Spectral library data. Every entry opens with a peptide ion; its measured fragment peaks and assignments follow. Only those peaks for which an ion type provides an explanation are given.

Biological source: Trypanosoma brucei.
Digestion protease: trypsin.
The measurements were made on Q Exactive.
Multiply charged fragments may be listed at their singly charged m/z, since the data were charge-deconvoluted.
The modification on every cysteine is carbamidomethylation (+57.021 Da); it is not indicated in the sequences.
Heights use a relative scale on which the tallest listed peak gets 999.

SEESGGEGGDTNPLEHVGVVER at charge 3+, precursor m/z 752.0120
102.055; 93 <immonium E> / 110.072; 45 <immonium H>
145.061; 28 <int. SG> / 175.119; 144 <y1>
187.072; 75 <int. GE> / 189.087; 528 <a2>
199.072; 107 <b2-H2O> / 216.098; 36 <int. TN>
217.082; 722 <b2> / 241.082; 29 <int. EE-H2O>
244.093; 70 <int. GGE> / 259.091; 44 <int. EE>
304.162; 54 <y2> / 313.115; 75 <int. DTN-H2O>
328.114; 78 <b3-H2O> / 331.125; 83 <int. DTN>
340.188; 28 <int. PLE> / 346.125; 179 <b3>
403.231; 122 <y3> / 415.144; 41 <b4-H2O>
433.156; 37 <b4> / 529.189; 37 <b6-H2O>
559.321; 438 <y5> / 658.390; 207 <y6>
781.389; 61 <y15-NH3(2+)> / 795.449; 459 <y7>
845.417; 31 <y16-H2O(2+)> / 924.491; 232 <y8>
945.956; 35 <y19-H2O(2+)> / 1037.578; 60 <y9>
1134.631; 999 <y10> / 1248.672; 183 <y11>
1349.719; 225 <y12> / 1464.744; 97 <y13>
1521.768; 206 <y14> / 1578.789; 815 <y15>
1690.814; 63 <y16-NH3> / 1707.833; 164 <y16>
1746.829; 39 <y17-H2O> / 1764.855; 270 <y17>
1804.858; 62 <y18-NH3> / 1821.874; 521 <y18>
1908.905; 534 <y19> / 2019.936; 127 <y20-H2O>
2037.945; 214 <y20>
Match probability: 99%

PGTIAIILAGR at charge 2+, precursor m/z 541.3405
127.087; 82 <a2> / 155.082; 242 <b2>
175.119; 544 <y1> / 232.140; 66 <y2>
238.118; 190 <b3-H2O> / 256.130; 363 <b3>
351.200; 109 <b4-H2O> / 416.262; 158 <y4>
440.248; 89 <b5> / 529.347; 279 <y5>
642.434; 488 <y6> / 713.467; 999 <y7>
826.550; 172 <y8> / 984.616; 227 <y10>
Match probability: 99%

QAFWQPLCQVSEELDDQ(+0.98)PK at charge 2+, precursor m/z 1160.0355
101.072; 126 <a1> / 120.081; 619 <immonium F>
129.103; 52 <y1-H2O> / 147.113; 73 <y1>
159.092; 867 <immonium W> / 172.109; 61 <a2>
182.093; 52 <b2-H2O> / 183.150; 36 <int. PL-CO>
200.104; 346 <b2> / 211.144; 42 <int. PL>
244.166; 371 <y2> / 306.160; 49 <int. FW-CO>
315.145; 345 <int. WQ> / 329.163; 67 <b3-H2O>
330.142; 68 <b3-NH3> / 334.156; 305 <int. FW>
347.172; 903 <b3> / 355.198; 105 <y3-H2O>
371.175; 126 <int. PLC> / 462.215; 52 <int. FWQ>
488.233; 314 <y4> / 499.233; 56 <int. QPLC>
505.254; 110 <a4> / 515.240; 34 <b4-H2O>
516.227; 276 <b4-NH3> / 533.251; 254 <b4>
598.302; 63 <int. PLCQV> / 643.295; 368 <b5-H2O>
661.311; 145 <b5> / 716.350; 54 <y6>
829.883; 62 <y14(2+)> / 974.433; 38 <y8>
1061.460; 340 <y9> / 1151.512; 119 <precursor-NH3(2+)>
1288.575; 39 <y11> / 1448.617; 41 <y12>
1658.770; 999 <y14>
Match probability: 95%